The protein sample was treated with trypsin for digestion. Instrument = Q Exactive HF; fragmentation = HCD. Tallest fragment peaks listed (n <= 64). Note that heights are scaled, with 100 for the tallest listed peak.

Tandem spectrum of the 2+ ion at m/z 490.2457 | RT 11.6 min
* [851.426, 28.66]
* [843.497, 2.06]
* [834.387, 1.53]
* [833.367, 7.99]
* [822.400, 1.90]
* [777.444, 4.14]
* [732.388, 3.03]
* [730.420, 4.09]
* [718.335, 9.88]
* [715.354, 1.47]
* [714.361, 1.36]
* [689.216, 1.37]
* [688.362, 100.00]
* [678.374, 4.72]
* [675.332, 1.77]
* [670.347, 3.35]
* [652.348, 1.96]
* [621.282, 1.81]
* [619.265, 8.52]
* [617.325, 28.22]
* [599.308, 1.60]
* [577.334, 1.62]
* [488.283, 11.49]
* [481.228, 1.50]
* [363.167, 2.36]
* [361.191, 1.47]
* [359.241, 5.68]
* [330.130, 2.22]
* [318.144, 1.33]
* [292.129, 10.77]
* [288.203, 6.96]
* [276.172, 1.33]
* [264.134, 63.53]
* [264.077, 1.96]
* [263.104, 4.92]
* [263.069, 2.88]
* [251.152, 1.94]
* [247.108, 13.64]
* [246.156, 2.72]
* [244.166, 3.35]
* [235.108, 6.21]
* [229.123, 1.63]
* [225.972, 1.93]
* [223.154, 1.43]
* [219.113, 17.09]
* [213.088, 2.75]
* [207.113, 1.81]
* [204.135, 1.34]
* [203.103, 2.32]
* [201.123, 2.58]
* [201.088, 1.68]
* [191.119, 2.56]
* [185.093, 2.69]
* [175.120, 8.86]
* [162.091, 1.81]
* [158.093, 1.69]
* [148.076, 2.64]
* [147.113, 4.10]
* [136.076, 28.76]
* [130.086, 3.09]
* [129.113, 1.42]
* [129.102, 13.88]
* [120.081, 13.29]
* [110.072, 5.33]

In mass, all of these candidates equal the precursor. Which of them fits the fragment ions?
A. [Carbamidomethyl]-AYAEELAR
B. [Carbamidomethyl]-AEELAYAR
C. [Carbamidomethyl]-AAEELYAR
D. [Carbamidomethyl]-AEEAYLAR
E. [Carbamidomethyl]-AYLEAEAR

Choice A, [Carbamidomethyl]-AYAEELAR. b and y ion matches: 9 for A, 3 for B, 3 for C, 4 for D and 5 for E.

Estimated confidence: fairly high, 85%
Identified fragments:
imm. R: 129.11
imm. Y: 136.08
y1-NH3: 158.09
y1: 175.12
int. AE: 201.09
int. YA-CO: 207.11
int. YA: 235.11
y2: 246.16
a2: 264.13
b2: 292.13
int. AEE: 330.13
y3: 359.24
b3: 363.17
y4: 488.28
y5: 617.33
y6-H2O: 670.35
y6: 688.36
y7: 851.43